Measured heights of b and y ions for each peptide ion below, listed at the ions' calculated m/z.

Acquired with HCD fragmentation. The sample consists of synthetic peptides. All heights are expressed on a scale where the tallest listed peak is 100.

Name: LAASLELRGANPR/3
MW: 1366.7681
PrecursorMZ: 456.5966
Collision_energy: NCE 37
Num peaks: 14
175.119 10 y1
185.128 24 b2
272.172 11 y2
386.215 2 y3
392.233 35 y7^2+
456.754 4 y8^2+
457.252 6 y4
513.296 8 y9^2+
514.273 21 y5
556.812 25 y10^2+
592.331 100 y11^2+
627.849 81 y12^2+
670.374 2 y6
912.501 12 y8

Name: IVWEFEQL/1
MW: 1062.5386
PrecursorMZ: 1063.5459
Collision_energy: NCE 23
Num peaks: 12
213.160 3 b2
260.160 13 y2
389.203 6 y3
399.239 15 b3
528.282 64 b4
536.271 31 y4
665.314 20 y5
675.350 62 b5
804.393 100 b6
851.393 60 y6
932.451 94 b7
950.462 3 y7

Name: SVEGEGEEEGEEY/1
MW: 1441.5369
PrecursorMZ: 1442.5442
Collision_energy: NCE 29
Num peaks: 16
182.081 7 y1
187.108 22 b2
311.124 18 y2
316.150 17 b3
497.188 11 y4
559.236 15 b6
626.230 32 y5
688.278 54 b7
755.273 35 y6
817.321 100 b8
941.337 25 y8
1003.385 23 b10
1127.401 44 y10
1132.428 47 b11
1256.444 22 y11
1261.470 26 b12

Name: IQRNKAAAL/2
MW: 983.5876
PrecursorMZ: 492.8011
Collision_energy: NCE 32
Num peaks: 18
132.102 51 y1
203.139 71 y2
242.150 21 b2
274.176 16 y3
320.698 18 b5^2+
356.217 75 b6^2+
391.735 100 b7^2+
398.251 16 b3
427.254 65 b8^2+
436.259 86 y8^2+
473.308 13 y5
512.294 13 b4
640.389 44 b5
711.426 72 b6
743.452 26 y7
782.463 71 b7
853.500 18 b8
871.511 36 y8

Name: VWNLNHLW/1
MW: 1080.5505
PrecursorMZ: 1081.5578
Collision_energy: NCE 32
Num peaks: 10
286.155 19 b2
318.181 14 y2
400.198 36 b3
455.240 56 y3
513.282 14 b4
569.283 17 y4
627.325 17 b5
764.384 100 b6
796.410 13 y6
877.468 57 b7

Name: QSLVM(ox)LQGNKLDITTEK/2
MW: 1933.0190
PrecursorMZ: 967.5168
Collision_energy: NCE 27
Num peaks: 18
147.113 37 y1
329.182 57 b3
377.203 60 y3
428.250 23 b4
478.251 57 y4
591.335 80 y5
688.370 23 b6
706.362 20 y6
753.895 40 y13^2+
803.429 80 y14^2+
859.971 50 y15^2+
894.464 30 b16^2+
1118.605 100 y10
1246.664 73 y11
1343.699 30 b12
1359.748 63 y12
1456.783 30 b13
1506.783 57 y13

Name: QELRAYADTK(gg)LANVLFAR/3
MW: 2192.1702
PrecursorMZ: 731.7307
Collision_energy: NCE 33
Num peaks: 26
175.119 9 y1
246.156 6 y2
258.108 3 b2
371.193 1 b3
393.224 13 y3
506.309 32 y4
524.757 1 b9^2+
527.294 4 b4
573.343 2 y9^2+
598.331 2 b5
605.377 18 y5
623.867 1 y10^2+
645.826 3 b10^2+
719.420 53 y6
737.886 4 b12^2+
761.394 8 b6
790.457 100 y7
832.431 11 b7
844.442 2 b14^2+
903.541 68 y8
947.458 36 b8
968.542 3 y16^2+
1033.063 2 y17^2+
1048.506 30 b9
1145.679 4 y9
1290.644 3 b10

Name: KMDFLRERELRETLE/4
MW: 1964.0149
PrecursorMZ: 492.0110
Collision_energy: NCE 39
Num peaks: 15
148.060 25 y1
261.145 4 y2
444.241 4 y10^3+
481.935 2 y11^3+
523.285 5 y8^2+
530.958 54 y12^3+
569.300 20 y13^3+
587.807 3 y9^2+
612.981 100 y14^3+
647.336 1 y5
665.857 2 y10^2+
760.420 3 y6
795.934 1 y12^2+
853.447 1 y13^2+
889.463 2 y7

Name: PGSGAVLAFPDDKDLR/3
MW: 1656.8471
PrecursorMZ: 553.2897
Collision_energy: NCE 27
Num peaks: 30
155.081 17 b2
175.119 3 y1
242.114 9 b3
266.166 6 y4^2+
288.203 94 y2
299.135 3 b4
323.680 11 y5^2+
370.172 14 b5
403.230 3 y3
429.719 77 y7^2+
469.241 31 b6
503.254 29 y8^2+
531.325 6 y4
538.772 9 y9^2+
582.325 31 b7
595.314 14 y10^2+
644.848 9 y11^2+
646.352 11 y5
653.362 54 b8
680.367 3 y12^2+
685.833 43 b14^2+
708.878 9 y13^2+
752.394 23 y14^2+
761.379 6 y6
780.904 49 y15^2+
800.430 11 b9
858.432 100 y7
1005.500 17 y8
1076.537 14 y9
1189.621 6 y10

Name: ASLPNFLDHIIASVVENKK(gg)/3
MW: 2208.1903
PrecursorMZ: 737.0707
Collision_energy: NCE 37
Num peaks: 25
131.081 14 y1^2+
159.076 28 b2
261.156 11 y1
389.251 61 y2
483.256 4 b5
503.294 70 y3
554.793 8 b10^2+
630.325 4 b6
632.336 79 y4
676.388 6 y11^2+
731.405 100 y5
790.444 4 y13^2+
830.473 26 y6
863.978 9 y14^2+
917.505 61 y7
920.999 11 y15^2+
969.526 60 y16^2+
988.542 77 y8
995.495 12 b9
1101.626 66 y9
1108.579 20 b10
1214.710 20 y10
1221.663 6 b11
1351.769 17 y11
1466.796 10 y12

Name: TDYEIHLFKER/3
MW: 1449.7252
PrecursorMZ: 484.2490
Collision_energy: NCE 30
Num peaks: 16
175.119 9 y1
217.082 29 b2
304.162 4 y2
346.708 2 y5^2+
380.145 2 b3
415.238 35 y6^2+
432.257 8 y3
471.780 28 y7^2+
536.301 23 y8^2+
579.325 28 y4
617.833 100 y9^2+
675.346 49 y10^2+
692.409 27 y5
829.468 21 y6
942.552 7 y7
1071.595 2 y8